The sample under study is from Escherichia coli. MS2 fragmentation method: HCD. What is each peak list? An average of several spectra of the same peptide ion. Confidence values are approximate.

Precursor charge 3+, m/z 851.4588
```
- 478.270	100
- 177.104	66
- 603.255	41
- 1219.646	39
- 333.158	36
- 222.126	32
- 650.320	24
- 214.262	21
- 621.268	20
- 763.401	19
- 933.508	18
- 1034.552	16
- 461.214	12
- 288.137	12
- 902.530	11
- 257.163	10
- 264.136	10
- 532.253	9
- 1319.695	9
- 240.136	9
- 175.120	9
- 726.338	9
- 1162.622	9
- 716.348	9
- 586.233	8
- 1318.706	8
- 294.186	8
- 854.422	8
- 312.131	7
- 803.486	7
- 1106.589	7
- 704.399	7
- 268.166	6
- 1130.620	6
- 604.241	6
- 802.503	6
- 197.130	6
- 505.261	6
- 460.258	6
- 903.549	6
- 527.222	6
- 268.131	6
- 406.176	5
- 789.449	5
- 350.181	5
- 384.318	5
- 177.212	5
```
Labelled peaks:
mz,ion
478.270,y4
177.104,a1
1219.646,y13
333.158,b2
650.320,y6
763.401,y7
933.508,y9
1034.552,y10
461.214,b3
532.253,b4
1319.695,y14 13C
726.338,b6
1162.622,y12
1318.706,y14
294.186,y2
854.422,b7
268.166,PVA internal
197.130,PV internal
460.258,y4-18
Leading candidate: [+57.0215]-FQQAGHKPVALVGGATGLIGDPSFK - 99%
Modifications: carbamidomethylation on the N-terminus
Calculated mass: 2551.3547 Da
Matched intensity: 59%
Bonds covered: 14 of 24
Protein match: Tyrosine--tRNA ligase (tyrS, P0AGJ9)
Residues: 61-85